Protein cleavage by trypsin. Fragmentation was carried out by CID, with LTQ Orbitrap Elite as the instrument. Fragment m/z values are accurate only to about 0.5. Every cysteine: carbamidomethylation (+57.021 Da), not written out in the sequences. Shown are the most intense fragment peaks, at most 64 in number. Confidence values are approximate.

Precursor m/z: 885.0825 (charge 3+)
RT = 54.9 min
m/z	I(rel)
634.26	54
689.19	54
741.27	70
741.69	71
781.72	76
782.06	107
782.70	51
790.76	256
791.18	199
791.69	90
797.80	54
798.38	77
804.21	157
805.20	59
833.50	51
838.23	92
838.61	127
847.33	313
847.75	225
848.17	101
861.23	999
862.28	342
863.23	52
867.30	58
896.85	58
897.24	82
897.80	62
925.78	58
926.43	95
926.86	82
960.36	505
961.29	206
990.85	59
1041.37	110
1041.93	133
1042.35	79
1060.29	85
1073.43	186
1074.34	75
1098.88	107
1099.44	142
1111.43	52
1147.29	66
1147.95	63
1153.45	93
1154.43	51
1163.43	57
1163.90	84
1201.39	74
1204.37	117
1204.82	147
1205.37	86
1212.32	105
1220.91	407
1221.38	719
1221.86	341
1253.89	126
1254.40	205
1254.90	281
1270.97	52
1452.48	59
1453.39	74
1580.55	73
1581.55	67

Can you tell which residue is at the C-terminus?
K (lysine).

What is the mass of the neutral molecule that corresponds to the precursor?
That works out to 2652.226 Da: (m/z − 1.00728) × 3.

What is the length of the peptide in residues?
23 residues.

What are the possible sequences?
LVDEDTEEEKTYQIVGDQEADVK [very strong, 99%]

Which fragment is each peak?
689.19 (y6), 804.21 (y7), 861.23 (y8), 960.36 (y9), 1073.43 (y10), 1201.39 (y11), 926.43 (y16^2), 990.85 (y17^2), 1041.93 (y18^2), 1099.44 (y19^2), 1163.90 (y20^2), 1221.38 (y21^2), 1060.29 (b9), 1452.48 (b12), 1580.55 (b13), 790.76 (b13^2), 847.33 (b14^2), 897.24 (b15^2), 1111.43 (b19^2), 1204.82 (b21^2), 1254.40 (b22^2), 781.72 (b13-H2O^2), 838.23 (b14-H2O^2), 805.20 (y7+i), 862.28 (y8+i), 961.29 (y9+i), 1074.34 (y10+i), 1581.55 (b13+i)